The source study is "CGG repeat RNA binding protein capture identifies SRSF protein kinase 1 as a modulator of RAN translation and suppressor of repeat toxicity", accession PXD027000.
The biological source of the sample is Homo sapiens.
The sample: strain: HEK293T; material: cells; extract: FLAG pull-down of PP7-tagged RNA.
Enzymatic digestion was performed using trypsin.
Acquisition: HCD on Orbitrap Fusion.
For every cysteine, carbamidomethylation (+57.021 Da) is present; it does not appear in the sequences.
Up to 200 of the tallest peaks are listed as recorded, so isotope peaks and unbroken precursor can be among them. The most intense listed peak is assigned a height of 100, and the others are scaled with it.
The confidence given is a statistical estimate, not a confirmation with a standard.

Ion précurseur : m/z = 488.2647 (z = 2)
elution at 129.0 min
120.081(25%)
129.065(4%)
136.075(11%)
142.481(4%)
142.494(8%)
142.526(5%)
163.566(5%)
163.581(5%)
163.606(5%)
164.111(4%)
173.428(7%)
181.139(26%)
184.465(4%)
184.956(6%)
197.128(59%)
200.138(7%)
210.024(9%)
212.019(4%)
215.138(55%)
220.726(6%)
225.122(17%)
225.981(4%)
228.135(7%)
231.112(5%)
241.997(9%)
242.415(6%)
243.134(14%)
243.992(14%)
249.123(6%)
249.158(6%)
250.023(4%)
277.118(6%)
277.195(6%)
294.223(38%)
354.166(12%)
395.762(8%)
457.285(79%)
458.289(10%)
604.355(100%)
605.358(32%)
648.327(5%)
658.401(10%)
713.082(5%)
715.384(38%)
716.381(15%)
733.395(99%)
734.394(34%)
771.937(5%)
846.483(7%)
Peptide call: ELEFYLR[+6.0201] (prob. 0.99)
Elemental formula: C40[13C]6H68N10O13
Monoisotopic mass: 974.5169 Da
Precursor error: -2.1 ppm
Matched intensity: 72%
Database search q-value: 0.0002
Source protein: Small ribosomal subunit protein eS8 (RPS8, P62241)
Position in protein: 194-200
Assignments: Imm-F (120.081); Imm-Y (136.075); y1-NH3 (164.111); y1 (181.139); a2 (215.138); b2-H2O (225.122); b2 (243.134); int. EF-CO (249.123); int. EF (277.118); y2-NH3 (277.195); y2 (294.223); b3-H2O (354.166); y3 (457.285); y3 isotope (458.289); y4 (604.355); y4 isotope (605.358); y5-H2O (715.384); y5 (733.395); y5 isotope (734.394); y6 (846.483)